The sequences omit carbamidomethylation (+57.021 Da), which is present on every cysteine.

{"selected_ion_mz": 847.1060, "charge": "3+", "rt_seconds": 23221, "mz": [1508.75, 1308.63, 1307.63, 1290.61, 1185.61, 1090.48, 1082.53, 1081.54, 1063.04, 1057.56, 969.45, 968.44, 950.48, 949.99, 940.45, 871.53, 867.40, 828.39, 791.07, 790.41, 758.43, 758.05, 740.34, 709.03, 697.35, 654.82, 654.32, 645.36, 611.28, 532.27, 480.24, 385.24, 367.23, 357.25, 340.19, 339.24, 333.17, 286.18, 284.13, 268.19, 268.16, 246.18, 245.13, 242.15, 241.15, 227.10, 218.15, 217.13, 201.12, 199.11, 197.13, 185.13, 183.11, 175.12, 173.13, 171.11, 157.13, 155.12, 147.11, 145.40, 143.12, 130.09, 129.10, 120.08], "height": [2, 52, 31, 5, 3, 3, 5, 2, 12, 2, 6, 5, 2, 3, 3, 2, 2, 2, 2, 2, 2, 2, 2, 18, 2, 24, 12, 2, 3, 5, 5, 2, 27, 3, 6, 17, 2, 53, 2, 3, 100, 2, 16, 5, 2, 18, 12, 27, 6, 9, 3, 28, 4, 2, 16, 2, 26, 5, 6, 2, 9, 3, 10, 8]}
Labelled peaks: 147.11: y1 | 246.18: y2 | 1057.56: y10 | 949.99: y18²⁺ | 1063.04: y20²⁺ | 758.05: y21³⁺ | 790.41: y22³⁺ | 171.11: b2 | 268.16: b3 | 129.10: y1-H2O | 130.09: y1-NH3 | 143.12: a2 | 242.15: int. GLA | 284.13: int. PEG | 120.08: immonium F
Best candidate: AVPFPEGLAEDIDKGDVTPRGEVK
Reliability: 90%
Also possible: nothing close
Precursor error: -0.2 ppm
Intensity explained: 26%
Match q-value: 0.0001
From protein: Tr-type G domain-containing protein (TRIADDRAFT_37398, B3RSP1)
Location: 576-599
Observed mass: 2538.296 Da
Further peaks fit a co-eluting peptide: ALTVPELTQQMFDAK, charge 2, m/z 846.44; its peaks: 185.13: b2 | 218.15: y2 | 286.18: b3 | 333.17: y3 | 385.24: b4 | 480.24: y4 | 611.28: y5 | 867.40: y7 | 968.44: y8 | 1307.63: y11

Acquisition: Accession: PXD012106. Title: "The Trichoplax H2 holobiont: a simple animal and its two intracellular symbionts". Source organism: Trichoplax sp. H2. Recorded for this sample: material: whole animals. Enzyme used for proteolysis: trypsin. Mass spectrometer: Q Exactive. Fragmentation method: HCD.